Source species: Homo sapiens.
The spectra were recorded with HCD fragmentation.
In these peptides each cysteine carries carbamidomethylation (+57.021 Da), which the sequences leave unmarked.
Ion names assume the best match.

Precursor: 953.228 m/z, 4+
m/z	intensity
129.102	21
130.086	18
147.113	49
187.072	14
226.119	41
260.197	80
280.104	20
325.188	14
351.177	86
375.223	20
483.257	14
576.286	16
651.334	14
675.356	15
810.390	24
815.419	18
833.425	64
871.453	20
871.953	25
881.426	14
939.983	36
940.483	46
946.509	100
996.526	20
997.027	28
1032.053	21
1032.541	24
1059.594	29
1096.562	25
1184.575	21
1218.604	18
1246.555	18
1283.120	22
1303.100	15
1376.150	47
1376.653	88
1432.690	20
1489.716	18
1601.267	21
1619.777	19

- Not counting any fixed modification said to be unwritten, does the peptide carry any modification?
  Negative.

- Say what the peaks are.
  - 129.102: y(1)-H2O+
- 130.086: y(1)-NH3+
- 147.113: y(1)+
- 187.072: internal-GE
- 226.119: internal-PQ
- 260.197: y(2)+
- 325.188: internal-PQV
- 351.177: b(3)+
- 375.223: y(3)+
- 483.257: internal-PQVSA
- 576.286: b(5)+
- 651.334: y(5)+
- 675.356: b(6)+
- 815.419: b(8)-H2O+
- 833.425: b(8)+
- 871.453: y(14)++
- 871.953: y(14)++ isotope
- 881.426: y(7)+
- 939.983: y(15)++
- 940.483: y(15)++ isotope
- 946.509: b(9)+
- 996.526: y(16)++
- 997.027: y(16)++ isotope
- 1059.594: b(10)+
- 1096.562: y(18)++
- 1218.604: y(20)++
- 1283.120: y(21)++
- 1376.150: y(23)++
- 1376.653: y(23)++ isotope
- 1432.690: y(24)++
- 1489.716: b(14)+

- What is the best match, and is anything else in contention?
  1. VNHPQVSALLGEEDEEALHYLTRVEVTEFEDIK 0.99